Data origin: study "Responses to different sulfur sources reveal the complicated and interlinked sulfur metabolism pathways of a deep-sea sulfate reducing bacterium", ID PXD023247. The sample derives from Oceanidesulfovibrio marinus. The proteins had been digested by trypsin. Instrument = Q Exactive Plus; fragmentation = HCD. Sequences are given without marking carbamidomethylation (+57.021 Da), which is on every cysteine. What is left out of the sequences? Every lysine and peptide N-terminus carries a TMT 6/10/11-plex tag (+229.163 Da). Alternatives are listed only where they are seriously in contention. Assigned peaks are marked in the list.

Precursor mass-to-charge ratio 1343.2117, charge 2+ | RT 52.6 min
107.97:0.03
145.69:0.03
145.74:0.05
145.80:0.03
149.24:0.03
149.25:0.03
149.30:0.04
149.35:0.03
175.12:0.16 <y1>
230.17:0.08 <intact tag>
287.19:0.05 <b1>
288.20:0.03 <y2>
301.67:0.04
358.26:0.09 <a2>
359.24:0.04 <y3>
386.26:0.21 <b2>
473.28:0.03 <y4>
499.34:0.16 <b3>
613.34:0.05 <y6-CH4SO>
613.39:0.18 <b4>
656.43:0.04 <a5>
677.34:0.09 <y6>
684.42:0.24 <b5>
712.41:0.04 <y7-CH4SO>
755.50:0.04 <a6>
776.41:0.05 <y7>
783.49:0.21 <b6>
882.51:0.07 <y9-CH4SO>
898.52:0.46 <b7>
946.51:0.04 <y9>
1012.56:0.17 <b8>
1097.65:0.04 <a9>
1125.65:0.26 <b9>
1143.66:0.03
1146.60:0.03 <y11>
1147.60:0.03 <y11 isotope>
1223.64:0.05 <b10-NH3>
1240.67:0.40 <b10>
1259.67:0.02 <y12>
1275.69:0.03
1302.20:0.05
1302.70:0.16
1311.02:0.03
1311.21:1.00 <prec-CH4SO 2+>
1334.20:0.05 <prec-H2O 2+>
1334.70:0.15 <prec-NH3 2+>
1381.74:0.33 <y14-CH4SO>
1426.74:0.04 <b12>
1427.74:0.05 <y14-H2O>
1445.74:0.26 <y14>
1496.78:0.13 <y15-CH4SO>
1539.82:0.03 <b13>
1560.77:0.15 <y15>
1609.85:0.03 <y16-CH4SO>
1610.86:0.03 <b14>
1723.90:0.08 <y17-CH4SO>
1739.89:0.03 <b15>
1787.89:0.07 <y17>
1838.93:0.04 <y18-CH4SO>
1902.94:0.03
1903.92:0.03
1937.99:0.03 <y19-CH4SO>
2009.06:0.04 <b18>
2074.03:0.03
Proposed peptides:
#1 GVLNAVDNIN(deam)GEIAEAVVGM(ox)NAIR (prob. 99%)
Modifications: deamidation on N10 and oxidation on M20; Molecular formula: C111[13C]4H194N31[15N]O39S; Calculated mass: 2684.4006 Da; Precursor error: +3.1 ppm; Explained intensity: 90%; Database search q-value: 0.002; From protein: Enolase (eno, A0A6P1ZJP1); Taxon: Oceanidesulfovibrio marinus; Stretches of unproven order: G11-E12, A16-V17, G19-M20